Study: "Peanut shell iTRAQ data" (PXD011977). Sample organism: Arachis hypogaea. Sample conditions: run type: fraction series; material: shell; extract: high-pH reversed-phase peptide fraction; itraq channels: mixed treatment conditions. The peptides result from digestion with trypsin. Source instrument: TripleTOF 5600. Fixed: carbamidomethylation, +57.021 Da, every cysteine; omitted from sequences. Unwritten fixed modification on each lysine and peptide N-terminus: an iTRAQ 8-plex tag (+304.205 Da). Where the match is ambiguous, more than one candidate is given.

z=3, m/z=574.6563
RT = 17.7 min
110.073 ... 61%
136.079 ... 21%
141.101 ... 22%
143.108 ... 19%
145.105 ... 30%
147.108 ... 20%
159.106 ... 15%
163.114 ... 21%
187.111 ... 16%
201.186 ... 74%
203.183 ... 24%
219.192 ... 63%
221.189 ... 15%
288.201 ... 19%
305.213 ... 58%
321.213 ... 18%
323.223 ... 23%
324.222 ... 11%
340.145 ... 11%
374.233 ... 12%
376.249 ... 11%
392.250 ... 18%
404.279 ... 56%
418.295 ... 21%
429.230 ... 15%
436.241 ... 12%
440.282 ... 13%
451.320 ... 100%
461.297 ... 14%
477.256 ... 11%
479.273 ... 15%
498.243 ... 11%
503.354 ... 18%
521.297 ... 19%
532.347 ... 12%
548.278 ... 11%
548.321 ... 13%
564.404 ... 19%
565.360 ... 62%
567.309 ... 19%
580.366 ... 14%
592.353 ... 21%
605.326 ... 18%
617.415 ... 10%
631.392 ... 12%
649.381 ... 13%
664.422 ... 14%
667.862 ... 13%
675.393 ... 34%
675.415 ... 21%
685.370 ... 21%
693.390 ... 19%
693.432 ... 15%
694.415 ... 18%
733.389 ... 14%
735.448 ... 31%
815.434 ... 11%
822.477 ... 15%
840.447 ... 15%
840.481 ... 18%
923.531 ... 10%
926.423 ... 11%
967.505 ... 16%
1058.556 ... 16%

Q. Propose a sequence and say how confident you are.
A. SSLTFM[Oxidation]AVNK
Assignment confidence: confident, 99%
Other candidates: none in contention

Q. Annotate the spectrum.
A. cleaved tag 305.213 | b1 392.250 | y1 451.320 | b2 479.273 | y2 565.360 | b3 592.353 | y3 664.422 | b4-18 675.393 | b5-18 822.477 | b5 840.481 | b7 1058.556